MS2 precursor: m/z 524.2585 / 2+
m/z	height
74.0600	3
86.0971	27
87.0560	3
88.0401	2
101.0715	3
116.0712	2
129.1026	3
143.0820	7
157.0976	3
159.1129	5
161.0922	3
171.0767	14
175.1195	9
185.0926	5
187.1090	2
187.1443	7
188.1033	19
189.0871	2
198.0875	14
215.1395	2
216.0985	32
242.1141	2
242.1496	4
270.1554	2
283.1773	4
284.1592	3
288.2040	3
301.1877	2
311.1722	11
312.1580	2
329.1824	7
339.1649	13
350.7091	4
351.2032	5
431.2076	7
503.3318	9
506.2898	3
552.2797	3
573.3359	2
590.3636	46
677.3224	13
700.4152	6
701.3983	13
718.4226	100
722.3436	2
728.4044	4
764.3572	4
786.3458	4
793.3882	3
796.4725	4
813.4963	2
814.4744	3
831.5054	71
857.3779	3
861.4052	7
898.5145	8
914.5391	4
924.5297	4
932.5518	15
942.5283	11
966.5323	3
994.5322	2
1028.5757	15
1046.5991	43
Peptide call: SVPSPSSSGSR
ID confidence: 90%
Runners-up: n/a
Modified residues: none | Chemical formula: C41H70N14O18 | Error: +3.0 ppm | Cleavages seen: 4 of 10
Peak labels: a2 (159.1129); y1 (175.1195); b2 (187.1090); b3 (284.1592); y7(2+) (339.1649); y9(2+) (431.2076); y7 (677.3224); y8 (764.3572); y9 (861.4052)

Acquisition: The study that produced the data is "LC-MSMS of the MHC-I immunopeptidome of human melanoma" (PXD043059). Species of origin: Homo sapiens. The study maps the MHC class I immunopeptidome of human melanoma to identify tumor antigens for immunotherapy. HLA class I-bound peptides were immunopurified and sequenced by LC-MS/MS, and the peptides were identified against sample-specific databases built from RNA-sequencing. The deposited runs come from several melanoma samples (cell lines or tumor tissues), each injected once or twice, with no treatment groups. Sample details: extract: MHC class I immunoprecipitated peptides. No protease was used to prepare these peptides. Acquisition instrument: orbitrap.